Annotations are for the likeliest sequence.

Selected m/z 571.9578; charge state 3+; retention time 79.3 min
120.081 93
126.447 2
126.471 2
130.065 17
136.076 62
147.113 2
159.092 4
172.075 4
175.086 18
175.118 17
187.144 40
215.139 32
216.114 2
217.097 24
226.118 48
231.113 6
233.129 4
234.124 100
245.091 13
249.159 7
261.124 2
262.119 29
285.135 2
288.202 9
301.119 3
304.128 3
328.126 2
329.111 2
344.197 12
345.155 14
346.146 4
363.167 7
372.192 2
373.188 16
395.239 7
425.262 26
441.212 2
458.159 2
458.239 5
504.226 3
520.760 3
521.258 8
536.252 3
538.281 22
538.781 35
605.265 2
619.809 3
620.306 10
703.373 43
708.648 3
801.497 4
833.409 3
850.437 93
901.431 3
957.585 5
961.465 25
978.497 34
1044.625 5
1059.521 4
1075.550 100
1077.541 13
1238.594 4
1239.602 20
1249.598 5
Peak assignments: y1 +R = 175.118, y2 +L = 288.202, y3 +H = 425.262, y5 +MF = 703.373, y6 +F = 850.437, y7 +Q = 978.497, y8 +P = 1075.550, y8++ = 538.281, y9++ +Y = 619.809, b2 +NF = 262.119, b3 +T = 363.167, y6-NH3 = 833.409, y7-NH3 = 961.465, b2-NH3 = 245.091, b3-H2O = 345.155, b4-H2O = 458.239, a2 = 234.124, internal TL-CO = 187.144, internal TL = 215.139, internal PQ = 226.118, internal YP-CO = 233.129, internal YP = 261.124, internal FH = 285.135, internal PQF = 373.188, internal PQFM = 504.226, internal YPQF = 536.252, imm. F = 120.081, imm. Y = 136.076
Ranked matches:
  NFTLYPQFMFHLR | firm
PTMs: none | Precursor mass error: +1.1 ppm | Matched intensity: 77% | Cleavages seen: 10 of 12 | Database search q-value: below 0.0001 | Protein match: Protein transport protein SEC23 (SMACR_04008, A0A8S8ZPE0) | Protein positions: 578-590 | Order not fixed by the main ion series: N1-F2, M9-F10

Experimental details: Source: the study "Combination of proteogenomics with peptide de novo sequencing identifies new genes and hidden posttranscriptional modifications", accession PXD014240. Species sampled: Sordaria macrospora. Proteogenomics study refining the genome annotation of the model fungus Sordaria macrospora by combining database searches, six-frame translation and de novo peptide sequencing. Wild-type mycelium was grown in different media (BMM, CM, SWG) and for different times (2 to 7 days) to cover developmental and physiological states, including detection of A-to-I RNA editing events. Digestion of the proteins employed trypsin.